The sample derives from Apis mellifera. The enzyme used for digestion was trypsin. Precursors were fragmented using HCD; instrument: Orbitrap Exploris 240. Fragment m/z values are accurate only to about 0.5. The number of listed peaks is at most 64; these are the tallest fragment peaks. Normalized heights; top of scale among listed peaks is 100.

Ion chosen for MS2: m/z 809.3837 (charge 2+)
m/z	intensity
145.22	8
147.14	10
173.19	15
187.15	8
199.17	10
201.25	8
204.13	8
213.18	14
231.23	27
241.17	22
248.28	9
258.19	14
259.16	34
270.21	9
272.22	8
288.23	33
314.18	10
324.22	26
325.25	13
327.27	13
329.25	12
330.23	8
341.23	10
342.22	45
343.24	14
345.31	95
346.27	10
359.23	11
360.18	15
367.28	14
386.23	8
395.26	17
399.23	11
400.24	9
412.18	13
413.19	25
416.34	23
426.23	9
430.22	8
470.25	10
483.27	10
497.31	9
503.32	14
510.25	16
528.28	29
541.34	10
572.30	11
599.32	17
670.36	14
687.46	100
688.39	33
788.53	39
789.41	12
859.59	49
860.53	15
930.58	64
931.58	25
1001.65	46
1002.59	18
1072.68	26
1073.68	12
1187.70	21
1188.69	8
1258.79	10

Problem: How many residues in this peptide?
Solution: It has 17 residues.

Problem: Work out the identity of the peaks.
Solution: 147.14 -> y1 | 231.23 -> a2 or y2-NH3 | 241.17 -> b2-H2O | 248.28 -> y2 | 259.16 -> b2 | 327.27 -> y3-H2O | 342.22 -> b3-H2O | 345.31 -> y3 | 360.18 -> b3 | 413.19 -> b4-H2O | 416.34 -> y4 | 503.32 -> y5 | 528.28 -> b5-H2O | 599.32 -> b6-H2O | 670.36 -> b7-H2O | 687.46 -> y7 | 788.53 -> y8 | 789.41 -> y8 13C | 859.59 -> y9 | 860.53 -> y9 13C | 930.58 -> y10 | 1001.65 -> y11 | 1002.59 -> y11 13C | 1072.68 -> y12 | 1073.68 -> y12 13C | 1187.70 -> y13 | 1188.69 -> y13 13C | 1258.79 -> y14

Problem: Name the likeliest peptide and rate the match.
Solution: EETADAAAATPSSAPTK (almost certain, 99%)